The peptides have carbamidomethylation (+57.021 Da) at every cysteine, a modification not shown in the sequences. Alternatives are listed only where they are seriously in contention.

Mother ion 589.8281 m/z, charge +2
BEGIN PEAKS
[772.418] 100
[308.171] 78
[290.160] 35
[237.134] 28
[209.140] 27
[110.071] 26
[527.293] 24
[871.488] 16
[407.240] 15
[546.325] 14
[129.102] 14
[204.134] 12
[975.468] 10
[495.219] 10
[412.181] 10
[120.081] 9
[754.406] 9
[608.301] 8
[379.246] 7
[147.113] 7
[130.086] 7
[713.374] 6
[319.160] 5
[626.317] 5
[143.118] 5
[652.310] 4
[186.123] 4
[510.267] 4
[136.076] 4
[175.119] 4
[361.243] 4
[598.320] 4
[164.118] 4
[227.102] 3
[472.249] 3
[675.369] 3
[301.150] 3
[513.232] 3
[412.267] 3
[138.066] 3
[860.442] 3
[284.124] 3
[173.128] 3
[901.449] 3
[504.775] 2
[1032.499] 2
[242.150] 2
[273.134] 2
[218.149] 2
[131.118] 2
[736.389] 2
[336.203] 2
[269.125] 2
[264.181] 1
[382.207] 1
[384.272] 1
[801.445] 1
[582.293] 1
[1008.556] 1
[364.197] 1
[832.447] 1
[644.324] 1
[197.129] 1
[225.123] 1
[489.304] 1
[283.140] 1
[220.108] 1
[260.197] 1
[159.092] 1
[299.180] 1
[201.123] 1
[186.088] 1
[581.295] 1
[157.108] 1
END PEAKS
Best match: AVHVPEGQTIK (99%)
PTMs: none
Chemical formula: C52H87N15O16
Theoretical neutral mass: 1177.6455 Da
Matched intensity: 73%
Protein match: G protein-coupled receptor kinase 6 (GRK6, P43250)
Residues: 333-343
Organism: Homo sapiens
Observed mass: 1177.642 Da
Residues whose order the peaks leave open: A1-V2
Fragment ions: immonium H 110.071; y1-H2O 129.102; y1-NH3 130.086; a2 143.118; y1 147.113; internal GQ 186.088; internal VP 197.129; internal VH-CO 209.140; internal PE 227.102; internal VH 237.134; y2 260.197; internal PEG 284.124; b3-H2O 290.160; b3 308.171; internal VHV 336.203; y3 361.243; a4 379.246; b4 407.240; internal PEGQ 412.181; y4 489.304; y9^2+ 504.775; internal PEGQT 513.232; y5 546.325; internal PEGQTI 626.317; y6 675.369; y7-H2O 754.406; y7 772.418; y8 871.488; b9-H2O 901.449; y9 1008.556

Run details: The biological source of the sample is Homo sapiens. The spectra were recorded with HCD fragmentation.